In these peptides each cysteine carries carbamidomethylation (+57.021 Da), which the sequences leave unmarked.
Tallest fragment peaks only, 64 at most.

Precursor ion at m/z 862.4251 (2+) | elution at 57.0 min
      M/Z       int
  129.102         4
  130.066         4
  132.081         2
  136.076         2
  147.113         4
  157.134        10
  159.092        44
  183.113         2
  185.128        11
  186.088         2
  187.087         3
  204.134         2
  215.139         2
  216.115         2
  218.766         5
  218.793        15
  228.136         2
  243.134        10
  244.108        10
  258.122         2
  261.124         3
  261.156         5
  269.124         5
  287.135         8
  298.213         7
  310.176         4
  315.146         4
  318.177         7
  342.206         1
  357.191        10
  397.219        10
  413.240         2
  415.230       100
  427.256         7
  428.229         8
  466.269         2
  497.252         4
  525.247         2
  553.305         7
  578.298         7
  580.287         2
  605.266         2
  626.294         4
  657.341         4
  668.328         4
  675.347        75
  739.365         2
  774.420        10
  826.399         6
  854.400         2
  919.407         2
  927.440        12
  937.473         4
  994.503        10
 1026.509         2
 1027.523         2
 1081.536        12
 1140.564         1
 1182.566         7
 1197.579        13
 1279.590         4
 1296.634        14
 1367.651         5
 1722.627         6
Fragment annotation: 129.102 is y1-H2O, 136.076 is imm. Y, 147.113 is y1, 159.092 is imm. W, 186.088 is internal AN, 204.134 is y2, 216.115 is internal GW-CO, 244.108 is internal GW, 258.122 is internal WA, 261.124 is internal PY, 261.156 is y3, 269.124 is internal PGGG, 287.135 is internal ANT, 315.146 is internal GWA, 318.177 is y4, 357.191 is b3, 415.230 is y5, 428.229 is b4, 525.247 is b5-NH3, 578.298 is y6, 626.294 is b6-NH3, 675.347 is y7, 774.420 is y8, 937.473 is y9, 994.503 is y10, 1081.536 is y11, 1182.566 is y12, 1279.590 is y13-NH3, 1296.634 is y13, 1367.651 is y14
Putative IDs:
#1 IGWANTSGYVPYPGGGK (high)
Elemental formula: C80H114N20O23; Explained intensity: 69%; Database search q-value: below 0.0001; Protein match: Ryanodine receptor (RyR, Q24498); Residues: 687-703; Species: Drosophila melanogaster; Measured neutral mass: 1722.836 Da; Stretches of unproven order: I1-W3

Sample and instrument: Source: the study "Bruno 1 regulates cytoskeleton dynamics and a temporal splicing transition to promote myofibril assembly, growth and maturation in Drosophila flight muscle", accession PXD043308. Material from Drosophila melanogaster was analysed. The sample: material: flight muscle. Proteolytic enzyme: trypsin. Recorded with HCD fragmentation (instrument: Q Exactive HF).